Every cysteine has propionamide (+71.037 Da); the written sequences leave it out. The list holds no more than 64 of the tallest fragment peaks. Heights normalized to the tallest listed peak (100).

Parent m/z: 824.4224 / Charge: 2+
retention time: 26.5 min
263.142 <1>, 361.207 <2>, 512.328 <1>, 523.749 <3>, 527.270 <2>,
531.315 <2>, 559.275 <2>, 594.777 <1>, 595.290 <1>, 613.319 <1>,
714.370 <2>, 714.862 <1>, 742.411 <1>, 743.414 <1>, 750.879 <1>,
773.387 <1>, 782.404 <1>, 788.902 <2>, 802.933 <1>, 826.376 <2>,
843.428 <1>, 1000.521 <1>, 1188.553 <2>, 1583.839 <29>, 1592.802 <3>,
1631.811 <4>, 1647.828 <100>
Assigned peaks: 361.207 -> y3 | 531.315 -> y5 | 714.370 -> b6 | 523.749 -> b10^2 | 559.275 -> b11^2 | 1188.553 -> b12 | 594.777 -> b12^2 | 742.411 -> y8-64 | 1647.828 -> prec
Top candidate: RAAQLCGAGM(ox)AAVVDK, 90%
Formula: C67H118N22O22S2
Precursor error: +4.2 ppm
Matched intensity: 68%
Bond coverage: 5 of 15
From protein: Hexokinase-1 (HK1, P19367)
Protein positions: 829-844
Neutral mass: 1646.830 Da

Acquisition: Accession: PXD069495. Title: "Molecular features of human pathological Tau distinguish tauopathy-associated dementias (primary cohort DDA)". The origin of the sample is Homo sapiens. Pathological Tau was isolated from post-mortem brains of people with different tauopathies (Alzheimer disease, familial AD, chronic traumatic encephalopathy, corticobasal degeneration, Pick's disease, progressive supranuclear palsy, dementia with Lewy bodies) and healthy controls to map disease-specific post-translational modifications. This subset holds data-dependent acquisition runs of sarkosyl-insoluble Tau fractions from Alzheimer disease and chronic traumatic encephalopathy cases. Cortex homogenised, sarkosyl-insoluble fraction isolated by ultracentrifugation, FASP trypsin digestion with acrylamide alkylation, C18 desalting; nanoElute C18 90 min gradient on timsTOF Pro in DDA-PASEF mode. The protease here was trypsin. Which instrument? timsTOF Pro.